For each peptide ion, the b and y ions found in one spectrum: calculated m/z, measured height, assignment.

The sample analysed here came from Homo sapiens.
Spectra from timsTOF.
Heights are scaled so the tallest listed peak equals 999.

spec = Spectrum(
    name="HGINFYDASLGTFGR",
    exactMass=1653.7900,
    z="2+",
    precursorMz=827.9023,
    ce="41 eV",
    peak_mz=[422.215,537.278,569.283,650.362,732.346,808.431,847.373,918.410,923.458,1086.521,1347.633],
    intensity=[428,942,989,695,647,999,257,580,485,352,390],
    ann=["b4","y5","b5","y6","b6","y8","b7","b8","y9","y10","y12"]
)

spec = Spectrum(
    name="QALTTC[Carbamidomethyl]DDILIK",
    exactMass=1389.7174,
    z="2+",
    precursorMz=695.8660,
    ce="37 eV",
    peak_mz=[373.281,414.235,515.282,716.419,876.450,905.367,977.497,1078.545,1191.629,1244.619],
    intensity=[418,999,74,622,180,491,426,369,377,377],
    ann=["y3","b4","b5","y6","y7","b8","y8","y9","y10","b11"]
)

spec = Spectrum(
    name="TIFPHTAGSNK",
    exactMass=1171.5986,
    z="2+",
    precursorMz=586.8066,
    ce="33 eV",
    peak_mz=[362.207,476.246,577.294,714.353,768.404,811.406,958.474,1071.558],
    intensity=[463,400,389,999,715,915,515,315],
    ann=["b3","y5","y6","y7","b7","y8","y9","y10"]
)

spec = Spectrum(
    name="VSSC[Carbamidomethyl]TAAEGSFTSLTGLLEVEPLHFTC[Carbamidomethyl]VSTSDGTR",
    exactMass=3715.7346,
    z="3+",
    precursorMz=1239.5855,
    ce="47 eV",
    peak_mz=[535.218,677.292,806.335,1024.491,1109.544,1384.184,1456.211,1556.690],
    intensity=[589,559,626,403,552,858,999,552],
    ann=["b5","b7","b8","y18 2+","y20 2+","y25 2+","y27 2+","b16"]
)

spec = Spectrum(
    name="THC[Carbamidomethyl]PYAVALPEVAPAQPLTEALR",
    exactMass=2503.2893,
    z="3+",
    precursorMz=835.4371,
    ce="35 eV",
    peak_mz=[288.203,399.145,415.187,450.705,464.267,507.247,548.311,555.774,583.830,589.330,620.295,659.261,669.829,705.348,730.298,746.412,799.467,802.954,829.366,853.422,900.403,927.526,998.563,1013.487,1095.616,1109.054,1166.653,1239.583,1409.688,1491.817],
    intensity=[399,345,452,409,308,622,420,298,457,361,457,330,484,999,303,335,383,526,383,617,234,128,361,260,414,345,393,361,266,244],
    ann=["y2","b3","b7 2+","b8 2+","y8 2+","b9 2+","y10 2+","b10 2+","y11 2+","y5","b11 2+","b5","b12 2+","b13 2+","b6","y14 2+","y7","y15 2+","b7","b16 2+","b8","y8","y9","b9","y10","b21 2+","y11","b11","b13","y14"]
)

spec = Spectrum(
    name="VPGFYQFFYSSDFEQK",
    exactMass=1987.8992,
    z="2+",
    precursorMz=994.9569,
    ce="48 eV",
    peak_mz=[401.218,551.282,564.282,666.309,692.340,753.341,839.409,840.373,986.477,1003.437,1149.540,1150.505,1297.573,1438.631],
    intensity=[453,160,562,260,437,243,369,999,714,361,344,470,470,185],
    ann=["b4","y4","b5","y5","b6","y6","b7","y7","b8","y8","b9","y9","y10","b12"]
)

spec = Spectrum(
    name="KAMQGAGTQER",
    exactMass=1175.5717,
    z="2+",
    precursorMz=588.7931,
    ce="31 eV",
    peak_mz=[331.180,459.238,533.268,590.289,644.318,661.326,718.348,846.406,977.447,1048.484],
    intensity=[295,909,647,688,876,631,450,999,221,679],
    ann=["b3","b4","y4","y5","b7","y6","y7","y8","y9","y10"]
)

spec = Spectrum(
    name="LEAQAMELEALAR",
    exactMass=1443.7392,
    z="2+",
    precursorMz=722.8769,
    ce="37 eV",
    peak_mz=[243.134,430.277,442.230,513.267,559.320,644.307,672.404,773.350,801.446,932.487,1003.524,1015.477,1131.583,1202.620],
    intensity=[527,627,999,254,490,554,536,554,354,581,381,227,91,336],
    ann=["b2","y4","b4","b5","y5","b6","y6","b7","y7","y8","y9","b9","y10","y11"]
)

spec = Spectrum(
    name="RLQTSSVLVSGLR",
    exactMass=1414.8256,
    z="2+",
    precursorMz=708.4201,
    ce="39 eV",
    peak_mz=[345.224,499.299,531.325,644.409,673.363,743.477,772.431,830.509,885.515,917.541,984.584,1018.589,1071.616,1128.637,1146.648,1241.721,1259.732],
    intensity=[875,378,173,330,275,211,999,221,605,194,362,313,243,340,119,97,216],
    ann=["y3","b4","y5","y6","b6","y7","b7","y8","b8","y9","b9","y10","b10","b11","y11","b12","y12"]
)

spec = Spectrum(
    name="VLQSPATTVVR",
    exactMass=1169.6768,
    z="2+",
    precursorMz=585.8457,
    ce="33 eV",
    peak_mz=[213.160,341.218,373.256,474.303,525.303,575.351,646.388,697.388,743.441,798.436,830.473,897.504,958.532,1071.616],
    intensity=[447,501,341,632,274,506,316,295,999,89,923,253,590,93],
    ann=["b2","b3","y3","y4","b5","y5","y6","b7","y7","b8","y8","b9","y9","y10"]
)

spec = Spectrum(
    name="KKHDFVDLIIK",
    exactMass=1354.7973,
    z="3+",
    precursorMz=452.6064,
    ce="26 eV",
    peak_mz=[255.145,257.197,260.197,373.281,378.214,394.256,435.727,486.365,492.269,509.283,548.811,550.311,601.392,656.352,700.460,755.420,847.529,870.447,962.556,983.531,1096.615],
    intensity=[653,506,353,746,566,346,839,533,513,286,599,999,959,519,340,493,60,280,440,493,373],
    ann=["b4 2+","b2","y2","y3","b6 2+","b3","b7 2+","y4","b8 2+","b4","b9 2+","y9 2+","y5","b5","y6","b6","y7","b7","y8","b8","b9"]
)

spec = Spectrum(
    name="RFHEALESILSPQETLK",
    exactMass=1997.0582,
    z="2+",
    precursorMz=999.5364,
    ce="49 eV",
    peak_mz=[260.197,715.398,754.399,802.430,883.442,1283.674],
    intensity=[999,494,473,881,548,215],
    ann=["y2","y6","b6","y7","b7","b11"]
)

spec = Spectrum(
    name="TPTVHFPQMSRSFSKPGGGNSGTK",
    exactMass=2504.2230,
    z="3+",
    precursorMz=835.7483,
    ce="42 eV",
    peak_mz=[536.283,677.321,683.351,758.872,774.374,780.404,863.420,985.481,1054.010,1103.545,1126.535,1136.569,1379.703],
    intensity=[328,297,578,304,570,507,585,445,999,367,484,687,172],
    ann=["b5","y8","b6","b13 2+","y9","b7","y17 2+","y19 2+","y20 2+","y21 2+","b10","y12","y14"]
)